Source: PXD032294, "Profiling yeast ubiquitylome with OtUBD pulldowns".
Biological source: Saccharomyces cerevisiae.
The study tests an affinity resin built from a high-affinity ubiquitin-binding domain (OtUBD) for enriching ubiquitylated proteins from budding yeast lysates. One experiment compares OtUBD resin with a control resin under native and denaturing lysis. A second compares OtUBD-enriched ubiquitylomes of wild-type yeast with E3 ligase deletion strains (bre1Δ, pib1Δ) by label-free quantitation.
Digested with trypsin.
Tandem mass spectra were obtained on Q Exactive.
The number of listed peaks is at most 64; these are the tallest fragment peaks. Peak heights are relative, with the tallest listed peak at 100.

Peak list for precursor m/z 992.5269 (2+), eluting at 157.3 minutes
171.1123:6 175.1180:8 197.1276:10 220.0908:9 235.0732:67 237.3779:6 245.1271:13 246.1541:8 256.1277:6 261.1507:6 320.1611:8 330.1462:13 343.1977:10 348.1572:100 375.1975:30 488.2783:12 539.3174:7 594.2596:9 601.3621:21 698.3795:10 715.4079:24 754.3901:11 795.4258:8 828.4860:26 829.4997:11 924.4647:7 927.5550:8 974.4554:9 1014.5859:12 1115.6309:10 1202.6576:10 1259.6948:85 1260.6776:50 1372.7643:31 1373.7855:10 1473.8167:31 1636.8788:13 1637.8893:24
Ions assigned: 261.1507 -> y2+; 375.1975 -> y3+; 488.2783 -> y4+; 601.3621 -> y5+; 715.4079 -> y6+; 828.4860 -> y7+; 927.5550 -> y8+; 1014.5859 -> y9+; 1115.6309 -> y10+; 1202.6576 -> y11+; 1259.6948 -> y12+; 1372.7643 -> y13+; 1473.8167 -> y14+; 1636.8788 -> y15+; 235.0732 -> b2+; 348.1572 -> b3+; 698.3795 -> y6-NH3+; 330.1462 -> b3-H2O+; 594.2596 -> b5-H2O+; 320.1611 -> a3+; 171.1123 -> internal-LG; 1637.8893 -> y15+ isotope
Peptide: M(+15.99)SLYTLGSTSVLNLLNNK 0.99
Mods: oxidation on M1
Formula: C86H146N22O29S
Calculated mass: 1983.0347 Da
Precursor mass error: +2.3 ppm
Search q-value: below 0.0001
Protein match: Chitin synthase 3 complex protein CSI2 (CSI2, Q08054)
Position in protein: 216-233
Organism: Saccharomyces cerevisiae
Residues the ladder does not order: M1-S2, N17-K18